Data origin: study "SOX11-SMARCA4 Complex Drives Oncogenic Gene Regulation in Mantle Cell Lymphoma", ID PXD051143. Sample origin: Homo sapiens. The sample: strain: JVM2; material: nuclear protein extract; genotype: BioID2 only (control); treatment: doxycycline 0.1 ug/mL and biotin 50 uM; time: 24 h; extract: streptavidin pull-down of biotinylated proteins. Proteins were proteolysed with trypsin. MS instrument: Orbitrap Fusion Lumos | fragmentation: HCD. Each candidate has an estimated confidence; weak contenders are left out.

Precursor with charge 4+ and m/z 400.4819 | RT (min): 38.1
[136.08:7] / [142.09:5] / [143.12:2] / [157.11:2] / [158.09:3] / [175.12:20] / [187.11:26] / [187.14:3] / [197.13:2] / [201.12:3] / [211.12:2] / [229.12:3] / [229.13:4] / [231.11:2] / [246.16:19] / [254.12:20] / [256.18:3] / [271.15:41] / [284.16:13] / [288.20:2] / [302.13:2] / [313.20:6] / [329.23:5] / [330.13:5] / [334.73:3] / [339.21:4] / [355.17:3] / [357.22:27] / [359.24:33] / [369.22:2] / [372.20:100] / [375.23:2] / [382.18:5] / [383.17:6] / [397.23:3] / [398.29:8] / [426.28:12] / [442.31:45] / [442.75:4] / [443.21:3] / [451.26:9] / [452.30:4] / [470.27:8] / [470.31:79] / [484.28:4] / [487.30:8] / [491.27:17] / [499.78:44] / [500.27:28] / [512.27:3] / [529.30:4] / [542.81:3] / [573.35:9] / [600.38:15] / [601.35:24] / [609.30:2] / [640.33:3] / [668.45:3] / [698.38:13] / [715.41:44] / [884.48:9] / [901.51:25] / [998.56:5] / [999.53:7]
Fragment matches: {"175.12": "y1 +R", "246.16": "y2 +A", "359.24": "y3 +L", "487.30": "y4 +Q", "600.38": "y5 +I", "715.41": "y6 +D", "901.51": "y7 +K(cm)", "451.26": "y7++", "998.56": "y8 +P", "499.78": "y8++", "256.18": "b2 +RV", "357.22": "b3 +T", "470.31": "b4 +I", "601.35": "b5 +M", "999.53": "b8 +PK(cm)D", "500.27": "b8++", "157.11": "y1-H2O", "158.09": "y1-NH3", "229.13": "y2-NH3", "470.27": "y4-NH3", "698.38": "y6-NH3", "442.75": "y7-NH3++", "339.21": "b3-H2O", "452.30": "b4-H2O", "329.23": "a3", "442.31": "a4", "573.35": "a5", "201.12": "VT internal", "229.12": "DI internal", "284.16": "PK(cm) internal", "302.13": "K(cm)D internal", "512.27": "PK(cm)DI internal", "640.33": "PK(cm)DIQ internal"}
Peptide call: RVTIMPK(cm)DIQLAR
Confidence: leaning, 75%